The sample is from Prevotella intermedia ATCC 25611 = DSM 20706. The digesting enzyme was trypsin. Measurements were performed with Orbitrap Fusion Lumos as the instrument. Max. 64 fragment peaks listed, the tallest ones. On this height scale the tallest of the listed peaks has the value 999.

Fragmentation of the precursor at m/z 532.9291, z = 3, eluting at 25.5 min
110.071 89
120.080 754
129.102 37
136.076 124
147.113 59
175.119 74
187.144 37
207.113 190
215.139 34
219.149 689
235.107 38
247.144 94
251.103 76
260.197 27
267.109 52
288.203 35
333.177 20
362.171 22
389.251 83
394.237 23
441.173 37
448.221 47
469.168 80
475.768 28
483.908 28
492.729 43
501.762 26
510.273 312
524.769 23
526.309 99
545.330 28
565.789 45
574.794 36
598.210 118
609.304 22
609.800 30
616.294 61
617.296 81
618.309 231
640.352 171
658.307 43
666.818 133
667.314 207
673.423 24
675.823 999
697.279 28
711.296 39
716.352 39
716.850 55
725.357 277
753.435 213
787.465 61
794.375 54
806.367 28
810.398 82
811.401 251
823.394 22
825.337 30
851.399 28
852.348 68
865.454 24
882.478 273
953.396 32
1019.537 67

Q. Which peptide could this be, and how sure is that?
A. FVDSEHEINHTLR
Conf.: 99%

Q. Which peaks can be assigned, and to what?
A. 675.823 y_11^2 | 120.080 Imm-F | 219.149 a_2 | 510.273 y_8^2 | 725.357 y_12^2 | 882.478 y_7 | 618.309 y_10^2 | 753.435 y_6 | 667.314 y_11-NH3^2 | 640.352 y_5 | 666.818 y_11-H2O^2 | 526.309 y_4 | 247.144 b_2 | 110.071 Imm-H | 389.251 y_3 | 469.168 int DSEH | 175.119 y_1 | 1019.537 y_8 | 716.850 y_12-NH3^2 | 267.109 int EH | 565.789 y_9-H2O^2 | 716.352 y_12-H2O^2 | 187.144 int TL-CO | 574.794 y_9^2 | 288.203 y_2 | 215.139 int TL | 609.800 y_10-NH3^2 | 483.908 y_12^3 | 501.762 y_8-NH3^2 | 865.454 y_7-NH3 | 609.304 y_10-H2O^2 | 362.171 b_3
Probable second peptide in the scan: DYNKDGILK, 2+, precursor 533.28. Ions: 147.113 y_1 | 260.197 y_2 | 545.330 y_5 | 673.423 y_6 | 787.465 y_7 | 806.367 b_7